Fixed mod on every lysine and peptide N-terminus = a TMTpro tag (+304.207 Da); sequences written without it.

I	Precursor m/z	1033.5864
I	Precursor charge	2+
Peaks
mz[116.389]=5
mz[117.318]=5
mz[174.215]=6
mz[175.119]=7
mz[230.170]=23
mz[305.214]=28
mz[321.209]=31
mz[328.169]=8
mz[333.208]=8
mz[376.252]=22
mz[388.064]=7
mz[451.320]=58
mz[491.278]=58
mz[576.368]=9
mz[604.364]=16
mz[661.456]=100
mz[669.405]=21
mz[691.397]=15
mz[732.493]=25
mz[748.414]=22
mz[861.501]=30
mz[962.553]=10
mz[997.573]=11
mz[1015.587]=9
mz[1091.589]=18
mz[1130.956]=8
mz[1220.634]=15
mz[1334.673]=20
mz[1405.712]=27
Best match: ADLSGITEENAPLK (confidence 99%)
Modified residues: only the fixed ones
Formula: C78[13C]14H154N18[15N]4O30
Monoisotopic mass: 2065.1552 Da
Specificity: one end was not made by the enzyme
Residues the ladder does not order: P12-L13
Assigned peaks: 305.214 cleaved tag, 376.252 b(1), 451.320 y(1), 491.278 b(2), 576.368 a(3), 604.364 b(3), 661.456 y(3), 691.397 b(4), 732.493 y(4), 748.414 b(5), 861.501 b(6), 962.553 b(7), 1091.589 b(8), 1220.634 b(9), 1334.673 b(10), 1405.712 b(11)

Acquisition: The sample was obtained from Mus musculus. Digest: trypsin. The instrument used was Orbitrap Fusion Lumos.